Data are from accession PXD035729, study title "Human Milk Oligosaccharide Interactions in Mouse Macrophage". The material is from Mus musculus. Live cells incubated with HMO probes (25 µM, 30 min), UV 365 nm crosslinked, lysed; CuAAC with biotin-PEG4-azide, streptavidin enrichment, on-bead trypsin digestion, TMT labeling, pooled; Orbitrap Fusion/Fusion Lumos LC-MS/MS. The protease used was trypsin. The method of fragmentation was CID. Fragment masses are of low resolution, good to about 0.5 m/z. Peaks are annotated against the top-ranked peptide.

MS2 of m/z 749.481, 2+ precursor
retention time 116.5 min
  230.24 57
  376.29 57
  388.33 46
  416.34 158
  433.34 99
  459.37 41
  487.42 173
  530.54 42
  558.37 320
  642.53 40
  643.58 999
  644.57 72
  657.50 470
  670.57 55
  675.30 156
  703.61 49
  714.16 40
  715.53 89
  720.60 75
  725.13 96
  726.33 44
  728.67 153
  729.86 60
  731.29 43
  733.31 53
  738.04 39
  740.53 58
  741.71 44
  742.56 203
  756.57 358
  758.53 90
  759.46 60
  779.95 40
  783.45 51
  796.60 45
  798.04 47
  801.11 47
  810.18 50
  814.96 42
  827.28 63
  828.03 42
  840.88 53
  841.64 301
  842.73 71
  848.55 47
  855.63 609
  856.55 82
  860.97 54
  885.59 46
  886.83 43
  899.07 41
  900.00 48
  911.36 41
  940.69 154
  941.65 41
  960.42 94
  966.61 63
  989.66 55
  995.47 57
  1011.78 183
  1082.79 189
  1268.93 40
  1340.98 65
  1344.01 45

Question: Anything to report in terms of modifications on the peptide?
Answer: Yes. Modification list: a TMT 6/10/11-plex tag on the N-terminus and a TMT 6/10/11-plex tag on K10.

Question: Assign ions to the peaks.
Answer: {"y1 +K[+229.1629]": 376.29, "y2 +G": 433.34, "y4 +PL": 643.58, "y5 +V": 742.56, "y6 +V": 841.64, "y7 +V": 940.69, "y8 +A": 1011.78, "y9 +A": 1082.79, "b1 +[+229.1629]-W": 416.34, "b2 +A": 487.42, "b3 +A": 558.37, "b4 +V": 657.50, "b5 +V": 756.57, "b6 +V": 855.63, "a1": 388.33, "a2": 459.37, "a3": 530.54, "prec-H2O++": 740.53, "y4 isotope": 644.57, "y6 isotope": 842.73, "b6 isotope": 856.55, "y7 isotope": 941.65}

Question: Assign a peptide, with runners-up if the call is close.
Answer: [+229.1629]-WAAVVVPLGK[+229.1629] (0.99)